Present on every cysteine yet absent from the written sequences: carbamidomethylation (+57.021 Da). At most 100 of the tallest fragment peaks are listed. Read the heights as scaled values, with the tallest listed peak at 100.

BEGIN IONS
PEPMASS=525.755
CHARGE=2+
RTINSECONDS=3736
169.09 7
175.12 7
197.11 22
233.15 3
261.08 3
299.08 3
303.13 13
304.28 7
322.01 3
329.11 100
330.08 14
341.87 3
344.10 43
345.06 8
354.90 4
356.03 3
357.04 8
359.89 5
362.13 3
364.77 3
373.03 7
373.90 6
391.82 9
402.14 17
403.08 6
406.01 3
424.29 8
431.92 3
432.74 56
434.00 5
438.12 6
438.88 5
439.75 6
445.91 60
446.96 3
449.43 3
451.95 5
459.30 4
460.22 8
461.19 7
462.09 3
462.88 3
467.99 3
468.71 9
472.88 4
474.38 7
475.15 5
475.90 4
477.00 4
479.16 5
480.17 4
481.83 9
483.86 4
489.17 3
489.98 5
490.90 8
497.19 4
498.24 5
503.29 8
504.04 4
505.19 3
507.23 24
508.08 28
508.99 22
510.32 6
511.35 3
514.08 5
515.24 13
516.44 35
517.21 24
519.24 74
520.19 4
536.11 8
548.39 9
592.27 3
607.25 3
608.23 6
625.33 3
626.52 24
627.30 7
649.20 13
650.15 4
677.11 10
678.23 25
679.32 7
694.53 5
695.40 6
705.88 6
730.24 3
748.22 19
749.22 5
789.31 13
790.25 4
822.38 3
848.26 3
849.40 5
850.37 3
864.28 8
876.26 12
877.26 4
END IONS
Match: DAWM[+31.9898]IVQR
Posterior probability: 90%
Modifications: dioxidation on M4
Calculated monoisotopic mass: 1049.4964 Da
Bond coverage: 6 of 7
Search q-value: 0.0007
Observed mass: 1049.495 Da
Residues whose order the peaks leave open: D1-A2
Interpreted peaks: 175.12 (y1 +R), 303.13 (y2 +Q), 402.14 (y3 +V), 515.24 (y4 +I), 678.23 (y5 +M[+31.9898]), 864.28 (y6 +W), 432.74 (y6²⁺), 373.03 (b3 +DAW), 536.11 (b4 +M[+31.9898]), 649.20 (b5 +I), 748.22 (b6 +V), 876.26 (b7 +Q), 498.24 (y4-NH3), 730.24 (b6-H2O), 508.08 (a4), 516.44 (parent-H2O²⁺), 403.08 (y3 iso1), 650.15 (b5 iso1), 679.32 (y5 iso1), 749.22 (b6 iso1), 877.26 (b7 iso1)

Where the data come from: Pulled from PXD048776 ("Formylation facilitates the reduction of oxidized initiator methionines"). Source organism: Escherichia coli. Recorded for this sample: method: C18 nanoLC, Orbitrap Fusion Lumos, positive mode, DDA CID. The protease used was trypsin. Fragmentation was done with CID. Fragments were measured at unit resolution, so match them within 0.5 m/z.